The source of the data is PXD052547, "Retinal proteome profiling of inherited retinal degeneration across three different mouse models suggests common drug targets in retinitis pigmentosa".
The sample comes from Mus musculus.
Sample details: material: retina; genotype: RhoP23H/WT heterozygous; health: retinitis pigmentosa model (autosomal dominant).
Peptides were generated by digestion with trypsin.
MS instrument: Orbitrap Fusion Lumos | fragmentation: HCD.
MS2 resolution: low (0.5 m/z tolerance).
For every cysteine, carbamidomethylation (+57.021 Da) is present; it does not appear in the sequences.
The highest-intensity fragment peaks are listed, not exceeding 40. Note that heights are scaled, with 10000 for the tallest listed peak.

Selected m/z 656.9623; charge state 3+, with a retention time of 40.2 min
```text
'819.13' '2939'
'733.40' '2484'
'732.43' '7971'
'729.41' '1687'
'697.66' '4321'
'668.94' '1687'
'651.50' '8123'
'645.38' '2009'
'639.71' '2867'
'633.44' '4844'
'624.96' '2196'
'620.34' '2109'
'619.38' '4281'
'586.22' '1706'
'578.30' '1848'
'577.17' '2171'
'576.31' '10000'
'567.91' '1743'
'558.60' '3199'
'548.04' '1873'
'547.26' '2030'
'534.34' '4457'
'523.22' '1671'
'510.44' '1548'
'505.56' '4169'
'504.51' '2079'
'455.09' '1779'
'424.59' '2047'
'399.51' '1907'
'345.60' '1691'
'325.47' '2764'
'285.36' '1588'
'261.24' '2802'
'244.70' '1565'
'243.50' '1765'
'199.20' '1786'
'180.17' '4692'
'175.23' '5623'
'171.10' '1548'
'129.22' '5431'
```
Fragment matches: 175.23 (y1) | 505.56 (y4) | 633.44 (y5) | 668.94 (b12^2) | 697.66 (y12^2)
Possible peptides:
- KYGQVPMCDAGEQCAVR, 0.90
PTMs: only the fixed ones; Elemental formula: C80H129N25O27S3; Theoretical neutral mass: 1967.8652 Da; Error: -0.1 ppm; Bonds covered: 4 of 16; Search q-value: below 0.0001; Source protein: Cocaine- and amphetamine-regulated transcript protein (Cartpt, P56388); Protein positions: 88-104; Species: Mus musculus; Measured neutral mass: 1967.865 Da; Residues the ladder does not order: K1-V5, P6-E12, C14-V16